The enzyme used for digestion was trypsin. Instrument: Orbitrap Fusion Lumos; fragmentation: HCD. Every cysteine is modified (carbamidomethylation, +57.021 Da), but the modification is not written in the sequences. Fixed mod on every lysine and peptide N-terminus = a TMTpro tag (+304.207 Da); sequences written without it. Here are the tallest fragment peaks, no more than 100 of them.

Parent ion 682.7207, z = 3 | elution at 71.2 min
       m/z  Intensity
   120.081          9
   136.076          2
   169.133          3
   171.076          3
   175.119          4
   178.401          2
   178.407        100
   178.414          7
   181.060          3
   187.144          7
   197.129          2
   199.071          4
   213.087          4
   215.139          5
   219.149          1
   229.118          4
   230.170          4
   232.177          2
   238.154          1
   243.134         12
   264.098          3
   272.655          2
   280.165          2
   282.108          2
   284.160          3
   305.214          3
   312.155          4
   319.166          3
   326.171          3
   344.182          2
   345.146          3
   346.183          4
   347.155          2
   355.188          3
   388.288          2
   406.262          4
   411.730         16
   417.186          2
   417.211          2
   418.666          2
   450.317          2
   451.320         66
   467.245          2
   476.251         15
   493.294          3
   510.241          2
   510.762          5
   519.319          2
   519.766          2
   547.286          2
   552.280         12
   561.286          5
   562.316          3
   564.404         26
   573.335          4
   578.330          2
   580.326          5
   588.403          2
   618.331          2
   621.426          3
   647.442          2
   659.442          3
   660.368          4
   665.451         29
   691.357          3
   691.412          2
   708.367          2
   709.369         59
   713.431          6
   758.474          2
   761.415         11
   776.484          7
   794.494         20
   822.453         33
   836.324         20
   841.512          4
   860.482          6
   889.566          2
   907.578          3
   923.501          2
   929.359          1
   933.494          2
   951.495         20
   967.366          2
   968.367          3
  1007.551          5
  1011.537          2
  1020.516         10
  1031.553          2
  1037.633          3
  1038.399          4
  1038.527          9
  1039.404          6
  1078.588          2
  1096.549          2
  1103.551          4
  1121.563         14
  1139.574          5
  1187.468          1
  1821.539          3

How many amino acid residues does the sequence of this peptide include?
13 residues in total.

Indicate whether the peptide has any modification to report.
The answer is no.

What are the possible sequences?
TSSELESTLETLK
Probability: 99%

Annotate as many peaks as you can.
187.144: internal TL-28, 197.129: internal TL-18, 215.139: internal TL, 243.134: internal EL, 305.214: intact tag, 326.171: internal TLE-18, 344.182: internal TLE, 406.262: b1, 451.320: y1, 493.294: b2, 562.316: b3-18, 564.404: y2, 580.326: b3, 647.442: y3-18, 665.451: y3, 691.357: b4-18, 709.369: b4, 776.484: y4-18, 794.494: y4, 822.453: b5, 889.566: y5-18, 907.578: y5, 923.501: a6, 951.495: b6, 1020.516: b7-18, 1038.527: b7, 1121.563: b8-18, 1139.574: b8

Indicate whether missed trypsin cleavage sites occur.
Zero.

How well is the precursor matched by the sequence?
Theoretical m/z 682.7202; mass error +0.7 ppm.

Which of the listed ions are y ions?
y1, y2, y3, y4 and y5.